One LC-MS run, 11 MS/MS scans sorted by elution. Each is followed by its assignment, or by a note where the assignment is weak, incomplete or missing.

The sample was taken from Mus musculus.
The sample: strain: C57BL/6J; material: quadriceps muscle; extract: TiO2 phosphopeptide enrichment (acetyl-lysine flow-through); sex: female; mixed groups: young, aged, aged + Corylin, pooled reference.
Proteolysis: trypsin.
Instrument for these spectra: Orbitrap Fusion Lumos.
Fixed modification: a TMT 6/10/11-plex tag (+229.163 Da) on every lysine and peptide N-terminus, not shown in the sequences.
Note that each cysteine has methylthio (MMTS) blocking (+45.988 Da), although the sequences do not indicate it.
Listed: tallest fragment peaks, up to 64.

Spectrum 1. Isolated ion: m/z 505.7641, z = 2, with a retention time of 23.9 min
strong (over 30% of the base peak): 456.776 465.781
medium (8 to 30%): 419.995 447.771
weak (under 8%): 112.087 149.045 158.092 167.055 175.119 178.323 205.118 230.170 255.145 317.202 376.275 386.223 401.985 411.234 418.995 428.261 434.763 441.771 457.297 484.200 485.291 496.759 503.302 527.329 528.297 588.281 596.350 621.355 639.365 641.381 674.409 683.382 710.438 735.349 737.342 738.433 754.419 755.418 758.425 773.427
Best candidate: SS(+79.97)VPGVR (98%)
Ions assigned:
* 175.119 = y1
* 428.261 = y4
* 527.329 = y5
* 317.202 = b1
* 484.200 = b2
* 737.342 = b5
* 158.092 = y1-NH3
* 411.234 = y4-NH3
* 596.350 = y6-H3PO4
* 386.223 = b2-H3PO4
* 485.291 = b3-H3PO4
* 639.365 = b5-H3PO4
* 738.433 = b6-H3PO4
* 456.776 = p-H3PO4++
* 496.759 = p-H2O++
* 112.087 = immonium R-NH3
* 230.170 = cleaved tag

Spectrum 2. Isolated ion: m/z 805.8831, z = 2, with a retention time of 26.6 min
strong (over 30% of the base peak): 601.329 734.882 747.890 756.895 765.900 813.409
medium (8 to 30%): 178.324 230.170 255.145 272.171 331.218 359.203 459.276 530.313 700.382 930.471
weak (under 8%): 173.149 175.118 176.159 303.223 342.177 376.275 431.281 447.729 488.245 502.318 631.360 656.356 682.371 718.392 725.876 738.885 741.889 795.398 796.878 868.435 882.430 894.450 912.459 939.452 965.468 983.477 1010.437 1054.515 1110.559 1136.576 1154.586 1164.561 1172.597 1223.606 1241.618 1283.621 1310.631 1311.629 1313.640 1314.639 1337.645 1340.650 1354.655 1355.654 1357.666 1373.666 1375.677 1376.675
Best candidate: TQATS(+79.97)PDLESPR (99%)
Ions assigned:
* 175.118 = y1
* 272.171 = y2
* 359.203 = y3
* 488.245 = y4
* 601.329 = y5
* 813.409 = y7
* 331.218 = b1
* 459.276 = b2
* 530.313 = b3
* 631.360 = b4
* 1010.437 = b7
* 255.145 = y2-NH3
* 342.177 = y3-NH3
* 795.398 = y7-H2O
* 882.430 = y8-H3PO4
* 983.477 = y9-H3PO4
* 1054.515 = y10-H3PO4
* 700.382 = b5-H3PO4
* 912.459 = b7-H3PO4
* 1154.586 = b9-H3PO4
* 1241.618 = b10-H3PO4
* 303.223 = a1
* 431.281 = a2
* 502.318 = a3
* 756.895 = p-H3PO4++
* 796.878 = p-H2O++
* 230.170 = cleaved tag

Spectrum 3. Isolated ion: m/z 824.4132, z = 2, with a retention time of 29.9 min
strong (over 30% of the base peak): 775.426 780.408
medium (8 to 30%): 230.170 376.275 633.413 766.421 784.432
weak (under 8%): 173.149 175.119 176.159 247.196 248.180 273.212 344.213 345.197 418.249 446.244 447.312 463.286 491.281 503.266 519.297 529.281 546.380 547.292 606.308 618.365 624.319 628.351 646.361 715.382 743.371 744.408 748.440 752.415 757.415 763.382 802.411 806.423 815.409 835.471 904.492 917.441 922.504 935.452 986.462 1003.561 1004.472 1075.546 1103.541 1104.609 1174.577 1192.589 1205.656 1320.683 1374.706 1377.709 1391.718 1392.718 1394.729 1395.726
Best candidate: DTTVS(+79.97)SDSVAK (95%)
Ions assigned:
* 376.275 = y1
* 447.312 = y2
* 546.380 = y3
* 633.413 = y4
* 748.440 = y5
* 835.471 = y6
* 345.197 = b1
* 446.244 = b2
* 547.292 = b3
* 646.361 = b4
* 904.492 = y7-H3PO4
* 1003.561 = y8-H3PO4
* 1104.609 = y9-H3PO4
* 1205.656 = y10-H3PO4
* 529.281 = b3-H2O
* 628.351 = b4-H2O
* 715.382 = b5-H3PO4
* 802.411 = b6-H3PO4
* 917.441 = b7-H3PO4
* 1004.472 = b8-H3PO4
* 1103.541 = b9-H3PO4
* 1174.577 = b10-H3PO4
* 418.249 = a2
* 519.297 = a3
* 618.365 = a4
* 775.426 = p-H3PO4++
* 815.409 = p-H2O++
* 230.170 = cleaved tag

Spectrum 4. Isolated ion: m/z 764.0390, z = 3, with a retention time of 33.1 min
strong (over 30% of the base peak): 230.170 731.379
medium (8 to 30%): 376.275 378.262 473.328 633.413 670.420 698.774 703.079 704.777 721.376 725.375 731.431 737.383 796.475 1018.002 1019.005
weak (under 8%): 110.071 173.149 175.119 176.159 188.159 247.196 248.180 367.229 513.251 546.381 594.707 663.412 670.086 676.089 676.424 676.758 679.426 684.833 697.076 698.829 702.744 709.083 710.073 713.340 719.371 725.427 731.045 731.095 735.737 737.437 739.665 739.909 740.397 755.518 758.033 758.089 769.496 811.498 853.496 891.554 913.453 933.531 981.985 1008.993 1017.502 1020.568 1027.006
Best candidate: HSGSDRS(+79.97)SFSHYSGLK (50%); else HSGSDRSS(+79.97)FSHYSGLK (50%)
Same sequence; the site is what is uncertain.
Ions assigned for the leading candidate:
* 376.275 = y1
* 546.381 = y3
* 633.413 = y4
* 796.475 = y5
* 933.531 = y6
* 1020.568 = y7
* 367.229 = b1
* 713.340 = b5
* 740.397 = y11-H3PO4++
* 913.453 = y15-H3PO4++
* 513.251 = b8-H3PO4++
* 698.829 = b11-H3PO4++
* 731.379 = p-H3PO4+++
* 758.033 = p-H2O+++
* 110.071 = immonium H
* 230.170 = cleaved tag

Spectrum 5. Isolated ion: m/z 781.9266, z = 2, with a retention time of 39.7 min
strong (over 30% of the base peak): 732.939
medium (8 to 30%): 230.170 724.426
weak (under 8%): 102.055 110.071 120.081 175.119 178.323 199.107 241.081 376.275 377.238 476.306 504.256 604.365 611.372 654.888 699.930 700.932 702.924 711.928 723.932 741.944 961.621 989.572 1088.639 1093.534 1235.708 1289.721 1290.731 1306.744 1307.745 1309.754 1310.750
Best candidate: FVQKPYS(+79.97)R (99%)
Ions assigned:
* 175.119 = y1
* 377.238 = b1
* 476.306 = b2
* 604.365 = b3
* 961.621 = b4
* 611.372 = b6++
* 504.256 = y4-H3PO4
* 989.572 = y6-H3PO4
* 1088.639 = y7-H3PO4
* 732.939 = p-H3PO4++
* 120.081 = immonium F
* 230.170 = cleaved tag

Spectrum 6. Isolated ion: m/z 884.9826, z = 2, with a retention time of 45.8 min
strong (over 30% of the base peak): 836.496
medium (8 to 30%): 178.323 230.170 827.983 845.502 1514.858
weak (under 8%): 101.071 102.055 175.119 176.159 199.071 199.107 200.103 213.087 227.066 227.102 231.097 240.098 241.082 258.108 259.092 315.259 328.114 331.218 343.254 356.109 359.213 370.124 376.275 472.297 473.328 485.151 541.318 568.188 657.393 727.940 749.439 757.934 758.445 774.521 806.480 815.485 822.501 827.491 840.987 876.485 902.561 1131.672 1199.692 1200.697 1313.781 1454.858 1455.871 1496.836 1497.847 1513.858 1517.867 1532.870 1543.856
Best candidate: ELS(+79.97)VEEQIKR (90%)
Ions assigned:
* 175.119 = y1
* 902.561 = y5
* 359.213 = b1
* 472.297 = b2
* 1199.692 = y8-H3PO4
* 541.318 = b3-H3PO4
* 331.218 = a1
* 876.485 = p-NH3++
* 101.071 = immonium Q
* 102.055 = immonium E
* 230.170 = cleaved tag

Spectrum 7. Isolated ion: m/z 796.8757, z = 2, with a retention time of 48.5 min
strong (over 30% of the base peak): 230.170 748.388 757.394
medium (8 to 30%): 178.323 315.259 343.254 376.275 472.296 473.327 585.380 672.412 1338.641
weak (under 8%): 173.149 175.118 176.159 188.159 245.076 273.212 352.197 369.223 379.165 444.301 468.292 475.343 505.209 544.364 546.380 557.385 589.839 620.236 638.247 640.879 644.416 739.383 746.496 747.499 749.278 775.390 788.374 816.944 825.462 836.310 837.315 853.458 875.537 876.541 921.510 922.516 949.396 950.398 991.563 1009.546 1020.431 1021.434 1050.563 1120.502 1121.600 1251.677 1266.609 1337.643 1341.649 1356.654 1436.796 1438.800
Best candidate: CGS(+79.97)DESIAVK (90%)
Ions assigned:
* 376.275 = y1
* 475.343 = y2
* 546.380 = y3
* 746.496 = y5
* 875.537 = y6
* 379.165 = b1
* 505.209 = b3-H3PO4
* 620.236 = b4-H3PO4
* 749.278 = b5-H3PO4
* 836.310 = b6-H3PO4
* 949.396 = b7-H3PO4
* 1020.431 = b8-H3PO4
* 230.170 = cleaved tag
* 837.315 = b6-H3PO4 M+1
* 950.398 = b7-H3PO4 M+1

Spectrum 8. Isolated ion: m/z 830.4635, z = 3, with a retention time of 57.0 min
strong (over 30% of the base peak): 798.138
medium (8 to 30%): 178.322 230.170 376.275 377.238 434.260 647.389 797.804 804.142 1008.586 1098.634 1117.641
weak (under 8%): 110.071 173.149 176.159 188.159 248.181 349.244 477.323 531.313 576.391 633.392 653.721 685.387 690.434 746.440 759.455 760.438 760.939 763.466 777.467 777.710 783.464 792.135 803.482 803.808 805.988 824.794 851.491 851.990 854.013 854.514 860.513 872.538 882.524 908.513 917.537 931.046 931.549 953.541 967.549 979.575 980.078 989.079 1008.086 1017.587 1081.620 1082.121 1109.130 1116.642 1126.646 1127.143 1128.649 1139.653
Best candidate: FGPPGPPGKPEIS(+79.97)NVTK (99%)
Ions assigned:
* 376.275 = y1
* 477.323 = y2
* 576.391 = y3
* 690.434 = y4
* 377.238 = b1
* 434.260 = b2
* 531.313 = b3
* 685.387 = b5
* 647.389 = b9++
* 760.438 = b11++
* 759.455 = y5-H3PO4
* 872.538 = y6-H3PO4
* 1098.634 = y8-H3PO4
* 854.013 = y12-H3PO4++
* 882.524 = y13-H3PO4++
* 931.046 = y14-H3PO4++
* 979.575 = y15-H3PO4++
* 1008.086 = y16-H3PO4++
* 851.491 = b13-H3PO4++
* 908.513 = b14-H3PO4++
* 349.244 = a1
* 797.804 = p-H3PO4+++
* 824.794 = p-NH3+++
* 763.466 = int. PGPPGK
* 230.170 = cleaved tag
* 760.939 = b11++ M+1
* 851.990 = b13-H3PO4++ M+1
* 854.514 = y12-H3PO4++ M+1
* 931.549 = y14-H3PO4++ M+1
* 980.078 = y15-H3PO4++ M+1

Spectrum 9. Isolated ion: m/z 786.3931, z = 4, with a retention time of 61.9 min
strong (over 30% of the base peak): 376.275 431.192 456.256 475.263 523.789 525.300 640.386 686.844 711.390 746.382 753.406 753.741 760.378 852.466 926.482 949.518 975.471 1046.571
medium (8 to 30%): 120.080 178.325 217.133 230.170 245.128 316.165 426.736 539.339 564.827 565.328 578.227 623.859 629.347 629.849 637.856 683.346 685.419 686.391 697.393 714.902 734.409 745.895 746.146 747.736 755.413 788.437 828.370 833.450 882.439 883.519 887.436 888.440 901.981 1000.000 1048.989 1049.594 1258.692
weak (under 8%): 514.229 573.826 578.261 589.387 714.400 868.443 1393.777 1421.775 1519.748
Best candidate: VRAEPTPS(+79.97)PQFPFADM(+15.99)PPPDTYK (85%)
Ions assigned:
* 376.275 = y1
* 539.339 = y2
* 640.386 = y3
* 755.413 = y4
* 852.466 = y5
* 426.736 = y5++
* 949.518 = y6
* 475.263 = y6++
* 1046.571 = y7
* 523.789 = y7++
* 685.419 = b4
* 883.519 = b6
* 686.844 = b10++
* 1519.748 = b11
* 760.378 = b11++
* 882.439 = b13++
* 975.471 = b15++
* 1048.989 = b16++
* 1049.594 = b8-H3PO4
* 525.300 = b8-H3PO4++
* 573.826 = b9-H3PO4++
* 637.856 = b10-H3PO4++
* 1421.775 = b11-H3PO4
* 711.390 = b11-H3PO4++
* 833.450 = b13-H3PO4++
* 926.482 = b15-H3PO4++
* 1000.000 = b16-H3PO4++
* 217.133 = int. FP-CO
* 245.128 = int. FP
* 316.165 = int. PFA
* 431.192 = int. PFAD
* 578.227 = int. PFADM(+15.99)
* 120.080 = immonium F
* 230.170 = cleaved tag

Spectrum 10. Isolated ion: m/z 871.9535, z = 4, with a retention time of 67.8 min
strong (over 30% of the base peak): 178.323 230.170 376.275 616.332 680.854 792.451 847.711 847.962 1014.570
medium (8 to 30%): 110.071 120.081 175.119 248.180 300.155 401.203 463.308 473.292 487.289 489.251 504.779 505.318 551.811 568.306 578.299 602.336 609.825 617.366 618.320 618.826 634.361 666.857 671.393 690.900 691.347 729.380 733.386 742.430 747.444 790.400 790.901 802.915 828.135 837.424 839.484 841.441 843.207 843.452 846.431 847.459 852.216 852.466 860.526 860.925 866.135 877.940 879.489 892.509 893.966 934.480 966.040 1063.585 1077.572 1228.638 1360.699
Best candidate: KGEAEEEEPFS(+79.97)LPLTERLSINNSK (60%); else KGEAEEEEPFSLPLTERLS(+79.97)INNSK (20%); else KGEAEEEEPFSLPLT(+79.97)ERLSINNSK (10%)
Same sequence; the site is what is uncertain.
Ions assigned for the leading candidate:
* 376.275 = y1
* 463.308 = y2
* 487.289 = b5++
* 551.811 = b6++
* 616.332 = b7++
* 1360.699 = b8
* 680.854 = b8++
* 729.380 = b9++
* 802.915 = b10++
* 792.451 = y12-NH3++
* 837.424 = b11-H3PO4++
* 893.966 = b12-H3PO4++
* 847.459 = p-H3PO4++++
* 120.081 = immonium F
* 230.170 = cleaved tag
* 847.711 = p-H3PO4++++ M+1
* 847.962 = p-H3PO4++++ M+2

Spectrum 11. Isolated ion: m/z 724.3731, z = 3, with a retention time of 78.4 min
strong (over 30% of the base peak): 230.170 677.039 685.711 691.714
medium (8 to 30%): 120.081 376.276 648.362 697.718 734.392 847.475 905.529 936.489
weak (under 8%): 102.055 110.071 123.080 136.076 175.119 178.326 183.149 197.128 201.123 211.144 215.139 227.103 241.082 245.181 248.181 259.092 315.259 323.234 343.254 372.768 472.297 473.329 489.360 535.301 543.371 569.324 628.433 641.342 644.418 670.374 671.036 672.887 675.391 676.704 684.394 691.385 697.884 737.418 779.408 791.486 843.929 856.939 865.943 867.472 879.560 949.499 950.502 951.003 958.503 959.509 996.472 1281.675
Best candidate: IEFDICYTS(+79.97)VLKR (60%); else IEFDICYT(+79.97)SVLKR (35%)
Same sequence; the site is what is uncertain.
Ions assigned for the leading candidate:
* 175.119 = y1
* 323.234 = y3++
* 372.768 = y4++
* 343.254 = b1
* 472.297 = b2
* 734.392 = b4
* 847.475 = b5
* 996.472 = b6
* 628.433 = y3-NH3
* 670.374 = y9-H3PO4++
* 865.943 = y12-H3PO4++
* 315.259 = a1
* 691.714 = p-H3PO4+++
* 737.418 = int. S(+79.97)VLK
* 102.055 = immonium E
* 120.081 = immonium F
* 136.076 = immonium Y
* 230.170 = cleaved tag